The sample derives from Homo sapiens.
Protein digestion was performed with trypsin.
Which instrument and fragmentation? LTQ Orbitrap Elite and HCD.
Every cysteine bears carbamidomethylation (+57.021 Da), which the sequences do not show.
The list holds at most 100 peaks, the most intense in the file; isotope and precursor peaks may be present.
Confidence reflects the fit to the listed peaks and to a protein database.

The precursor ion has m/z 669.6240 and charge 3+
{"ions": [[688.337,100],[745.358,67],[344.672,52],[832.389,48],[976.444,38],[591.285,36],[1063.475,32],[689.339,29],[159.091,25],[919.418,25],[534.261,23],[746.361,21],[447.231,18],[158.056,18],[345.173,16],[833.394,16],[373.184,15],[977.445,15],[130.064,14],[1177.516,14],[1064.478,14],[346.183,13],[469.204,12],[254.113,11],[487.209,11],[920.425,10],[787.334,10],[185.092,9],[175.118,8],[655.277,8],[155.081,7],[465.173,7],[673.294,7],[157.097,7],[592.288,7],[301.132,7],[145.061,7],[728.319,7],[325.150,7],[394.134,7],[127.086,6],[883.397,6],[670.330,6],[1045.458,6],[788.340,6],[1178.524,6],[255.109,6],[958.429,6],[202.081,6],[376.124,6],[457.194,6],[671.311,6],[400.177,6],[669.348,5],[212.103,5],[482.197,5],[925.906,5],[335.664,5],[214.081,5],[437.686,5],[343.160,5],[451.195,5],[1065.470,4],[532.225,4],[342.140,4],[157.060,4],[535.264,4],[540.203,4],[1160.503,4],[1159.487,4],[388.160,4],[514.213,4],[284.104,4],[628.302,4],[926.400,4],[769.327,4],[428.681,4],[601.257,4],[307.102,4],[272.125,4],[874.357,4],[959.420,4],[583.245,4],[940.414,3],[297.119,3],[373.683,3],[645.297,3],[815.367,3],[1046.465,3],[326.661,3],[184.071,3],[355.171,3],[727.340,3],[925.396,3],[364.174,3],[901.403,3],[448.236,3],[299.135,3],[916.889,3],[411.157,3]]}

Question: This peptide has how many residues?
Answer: Residues: 21.

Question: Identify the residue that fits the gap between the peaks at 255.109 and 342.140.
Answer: For a gap of 87.031, the match is serine (S), with residue mass 87.032.

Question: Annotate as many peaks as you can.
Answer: [(175.118, "y1"), (346.183, "y3"), (447.231, "y4"), (534.261, "y5"), (591.285, "y6"), (688.337, "y7"), (344.672, "y7++"), (745.358, "y8"), (373.184, "y8++"), (832.389, "y9"), (919.418, "y10"), (976.444, "y11"), (1063.475, "y12"), (1177.516, "y13"), (158.056, "b1"), (255.109, "b2"), (342.140, "b3"), (671.311, "y7-NH3"), (335.664, "y7-H2O++"), (727.340, "y8-H2O"), (364.174, "y8-H2O++"), (815.367, "y9-NH3"), (901.403, "y10-H2O"), (958.429, "y11-H2O"), (959.420, "y11-NH3"), (1045.458, "y12-H2O"), (1160.503, "y13-NH3"), (673.294, "y14-H2O++"), (916.889, "y20-NH3++"), (411.157, "b4-H2O"), (482.197, "b5-H2O"), (540.203, "b6-NH3"), (127.086, "int. GP-CO"), (145.061, "int. GS"), (155.081, "int. GP"), (157.097, "int. PS-CO"), (184.071, "int. NS-H2O"), (185.092, "int. PS"), (202.081, "int. NS"), (212.103, "int. GPG"), (254.113, "int. PSS-H2O"), (272.125, "int. PSS"), (299.135, "int. SGPG"), (301.132, "int. WN"), (343.160, "int. PSSA"), (388.160, "int. SWN"), (159.091, "imm. W"), (345.173, "y7++ isotope"), (373.683, "y8++ isotope"), (448.236, "y4 isotope"), (535.264, "y5 isotope"), (592.288, "y6 isotope"), (689.339, "y7 isotope"), (746.361, "y8 isotope"), (833.394, "y9 isotope"), (920.425, "y10 isotope"), (977.445, "y11 isotope"), (1046.465, "y12-H2O isotope"), (1064.478, "y12 isotope"), (1178.524, "y13 isotope")]

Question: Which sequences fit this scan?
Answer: (+43.01)-NPSSAGSWNSGSSGPGSTGNR (confidence 90%)

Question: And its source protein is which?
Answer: Fibrinogen alpha chain (FGA, P02671), residues 288 to 308.

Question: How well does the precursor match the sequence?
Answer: The theoretical value, m/z 669.6231, yields a relative error of +1.4 ppm.

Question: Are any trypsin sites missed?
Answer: No site was missed.